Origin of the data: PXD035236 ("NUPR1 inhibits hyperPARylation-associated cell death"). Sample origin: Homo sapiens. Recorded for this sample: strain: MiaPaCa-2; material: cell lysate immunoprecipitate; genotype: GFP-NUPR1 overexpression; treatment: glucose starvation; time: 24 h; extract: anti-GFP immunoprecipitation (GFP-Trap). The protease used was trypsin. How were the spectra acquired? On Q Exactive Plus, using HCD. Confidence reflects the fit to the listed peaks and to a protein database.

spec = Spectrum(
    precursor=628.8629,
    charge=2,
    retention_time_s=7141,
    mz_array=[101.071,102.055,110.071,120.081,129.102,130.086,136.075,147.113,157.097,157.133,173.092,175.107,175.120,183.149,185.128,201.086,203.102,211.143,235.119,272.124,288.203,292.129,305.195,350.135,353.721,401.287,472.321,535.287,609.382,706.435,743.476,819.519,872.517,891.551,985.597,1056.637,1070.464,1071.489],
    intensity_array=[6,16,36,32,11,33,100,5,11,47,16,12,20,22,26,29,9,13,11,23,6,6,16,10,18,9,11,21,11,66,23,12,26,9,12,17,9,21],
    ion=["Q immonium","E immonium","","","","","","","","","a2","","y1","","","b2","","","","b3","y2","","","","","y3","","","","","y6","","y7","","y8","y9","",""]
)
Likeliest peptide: AEALETLQIIR
Assignment confidence: 0.99
Molecular formula: C55H97N15O18
Mass error: -1.9 ppm
Matched intensity: 26%
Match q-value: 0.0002
Source protein: DNA repair protein RAD51 homolog 3 (RAD51C, O43502)
Protein positions: 55-65
Taxon: Homo sapiens
Precursor neutral mass: 1255.711 Da
Order not shown by the fragments: A1-E2, T6-Q8